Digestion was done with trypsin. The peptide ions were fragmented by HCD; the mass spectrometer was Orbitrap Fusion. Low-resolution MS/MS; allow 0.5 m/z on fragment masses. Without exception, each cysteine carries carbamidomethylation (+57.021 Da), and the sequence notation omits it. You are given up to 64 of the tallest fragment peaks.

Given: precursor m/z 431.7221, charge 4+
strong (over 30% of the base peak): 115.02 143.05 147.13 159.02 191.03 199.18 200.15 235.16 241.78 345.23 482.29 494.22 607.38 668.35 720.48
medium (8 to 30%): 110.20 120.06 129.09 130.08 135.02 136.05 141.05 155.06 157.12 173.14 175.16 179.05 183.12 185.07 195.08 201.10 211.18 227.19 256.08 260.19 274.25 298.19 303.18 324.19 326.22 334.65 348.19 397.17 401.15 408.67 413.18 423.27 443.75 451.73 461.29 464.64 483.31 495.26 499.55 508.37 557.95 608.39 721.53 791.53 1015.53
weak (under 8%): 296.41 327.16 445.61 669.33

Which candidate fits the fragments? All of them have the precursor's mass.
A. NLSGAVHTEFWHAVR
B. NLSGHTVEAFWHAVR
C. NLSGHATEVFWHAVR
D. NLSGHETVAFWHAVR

B, i.e. NLSGHTVEAFWHAVR. Count the b and y ions that match: 11 for A, 17 for B, 13 for C and 14 for D.

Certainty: very strong
Explained peaks: 175.16 = y1 | 274.25 = y2 | 345.23 = y3 | 173.14 = y3^2 | 482.29 = y4 | 241.78 = y4^2 | 668.35 = y5 | 334.65 = y5^2 | 443.75 = y7^2 | 296.41 = y7^3 | 1015.53 = y8 | 508.37 = y8^2 | 557.95 = y9^2 | 451.73 = y11^3 | 157.12 = y1-H2O | 445.61 = y11-H2O^3 | 211.18 = b2-NH3 | 298.19 = b3-NH3 | 200.15 = a2 | 110.20 = imm. H | 120.06 = imm. F | 159.02 = imm. W | 483.31 = y4 M+1 | 669.33 = y5 M+1